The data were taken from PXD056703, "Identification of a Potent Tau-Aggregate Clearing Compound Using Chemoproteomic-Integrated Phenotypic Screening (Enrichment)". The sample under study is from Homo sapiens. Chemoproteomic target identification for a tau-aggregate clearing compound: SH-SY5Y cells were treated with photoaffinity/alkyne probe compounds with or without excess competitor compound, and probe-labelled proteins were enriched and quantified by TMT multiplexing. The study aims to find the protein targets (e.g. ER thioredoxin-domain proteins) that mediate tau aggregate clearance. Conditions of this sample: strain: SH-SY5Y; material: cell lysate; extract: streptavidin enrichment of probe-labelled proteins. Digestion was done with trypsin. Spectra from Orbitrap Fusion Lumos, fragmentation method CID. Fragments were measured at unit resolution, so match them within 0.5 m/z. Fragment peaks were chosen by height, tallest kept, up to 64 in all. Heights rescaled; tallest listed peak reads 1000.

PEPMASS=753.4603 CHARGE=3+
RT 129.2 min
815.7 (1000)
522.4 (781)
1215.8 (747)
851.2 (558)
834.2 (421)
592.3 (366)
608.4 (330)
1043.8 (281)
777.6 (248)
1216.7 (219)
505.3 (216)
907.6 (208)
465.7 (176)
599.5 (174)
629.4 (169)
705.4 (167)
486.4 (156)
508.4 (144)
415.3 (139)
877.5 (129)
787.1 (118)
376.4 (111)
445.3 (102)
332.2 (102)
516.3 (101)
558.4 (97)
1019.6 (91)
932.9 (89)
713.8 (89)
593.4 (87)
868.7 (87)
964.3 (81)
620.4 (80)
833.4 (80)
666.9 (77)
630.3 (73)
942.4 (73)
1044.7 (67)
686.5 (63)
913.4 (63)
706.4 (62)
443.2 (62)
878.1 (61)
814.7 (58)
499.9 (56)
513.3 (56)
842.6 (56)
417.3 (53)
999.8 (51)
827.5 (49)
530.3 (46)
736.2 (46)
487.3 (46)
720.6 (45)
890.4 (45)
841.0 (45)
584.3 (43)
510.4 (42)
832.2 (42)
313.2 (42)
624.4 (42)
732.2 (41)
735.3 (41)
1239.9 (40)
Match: IFALLAGK(tmt)PVWQLSEK(tmt)
Match confidence: confident
Chemical formula: C103[13C]8H178N22[15N]2O25
Monoisotopic mass: 2257.3604 Da
Error: -0.6 ppm
Backbone bonds with an ion: 13 of 15
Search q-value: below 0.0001
Protein: Nuclear pore complex protein Nup98-Nup96 (NUP98, P52948)
Taxon: Homo sapiens
Fragment ions:
815.7 (1000) "y10++"
522.4 (781) "b8++"
1215.8 (747) "y8"
851.2 (558) "y11++"
834.2 (421) "b13++"
592.3 (366) "y3"
608.4 (330) "y8++"
1043.8 (281) "b8"
777.6 (248) "b12++"
1216.7 (219) "y8 isotope"
505.3 (216) "y2"
907.6 (208) "y12++"
465.7 (176) "unknown"
599.5 (174) "y8-H2O++ or y12-H2O+++"
629.4 (169) "b6"
705.4 (167) "y4"
486.4 (156) "unknown"
508.4 (144) "unknown"
415.3 (139) "unknown"
877.5 (129) "b14++"
787.1 (118) "y9++"
376.4 (111) "y1"
445.3 (102) "b4"
332.2 (102) "b3"
516.3 (101) "unknown"
558.4 (97) "b5"
1019.6 (91) "y6"
932.9 (89) "unknown"
713.8 (89) "b11++"
593.4 (87) "y3 isotope"
868.7 (87) "b14-H2O++"
964.3 (81) "y13++"
620.4 (80) "b10++"
833.4 (80) "y5"
666.9 (77) "unknown"
630.3 (73) "b6 isotope"
942.4 (73) "unknown"
1044.7 (67) "b8 isotope"
686.5 (63) "b7"
913.4 (63) "unknown"
706.4 (62) "y4 isotope"
443.2 (62) "unknown"
878.1 (61) "unknown"
814.7 (58) "unknown"
499.9 (56) "unknown"
513.3 (56) "b8-H2O++"
842.6 (56) "unknown"
417.3 (53) "unknown"
999.8 (51) "y14++"
827.5 (49) "unknown"
530.3 (46) "a5"
736.2 (46) "unknown"
487.3 (46) "unknown"
720.6 (45) "unknown"
890.4 (45) "unknown"
841.0 (45) "unknown"
584.3 (43) "unknown"
510.4 (42) "y6++"
832.2 (42) "unknown"
313.2 (42) "unknown"
624.4 (42) "unknown"
732.2 (41) "unknown"
735.3 (41) "unknown"
1239.9 (40) "b10"